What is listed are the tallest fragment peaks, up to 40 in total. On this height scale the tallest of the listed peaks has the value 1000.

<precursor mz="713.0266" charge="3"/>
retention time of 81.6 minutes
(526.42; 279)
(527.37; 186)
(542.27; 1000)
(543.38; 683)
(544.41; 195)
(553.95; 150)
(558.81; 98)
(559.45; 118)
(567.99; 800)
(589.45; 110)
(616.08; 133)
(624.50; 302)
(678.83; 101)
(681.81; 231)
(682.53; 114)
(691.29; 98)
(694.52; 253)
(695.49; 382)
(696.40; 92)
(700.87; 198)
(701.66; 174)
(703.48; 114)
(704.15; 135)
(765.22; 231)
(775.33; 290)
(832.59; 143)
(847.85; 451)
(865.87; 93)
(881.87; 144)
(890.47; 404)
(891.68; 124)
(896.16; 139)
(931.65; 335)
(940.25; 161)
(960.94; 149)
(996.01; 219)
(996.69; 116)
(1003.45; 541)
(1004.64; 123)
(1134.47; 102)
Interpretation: ADHVNALWNIIDWDVVEK, secure, 99%
PTMs: none
Chemical formula: C98H145N25O29
Theoretical neutral mass: 2136.0640 Da
Precursor mass error: -2.8 ppm
Share of listed intensity explained: 43%
Bond coverage: 10 of 17
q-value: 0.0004
Stretches of unproven order: A1-A6, L7-W8, N9-I10
Peak identities: {"589.45": "y5", "775.33": "y6", "890.47": "y7", "1003.45": "y8", "616.08": "y10(2+)", "765.22": "y12(2+)", "1134.47": "b10", "567.99": "b10(2+)", "624.50": "b11(2+)", "681.81": "b12(2+)", "832.59": "b14(2+)", "881.87": "b15(2+)", "931.65": "b16(2+)", "996.01": "b17(2+)", "558.81": "y9(2+) or b10-18(2+)", "1004.64": "y8+i"}

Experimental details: Sample source (organism): Bacteroides thetaiotaomicron. Bacteroides thetaiotaomicron strain 3731 was grown on seaweed-derived carrageenan or galactose as the sole carbon source, in triplicate. Soluble, secreted and membrane proteomes were enriched and analysed by LC-MS/MS to find proteins used in seaweed polysaccharide degradation. Conditions of this sample: strain: 3731. Digested with trypsin. Run on LTQ Orbitrap Classic, fragmented with CID. Fragment m/z values are accurate only to about 0.5.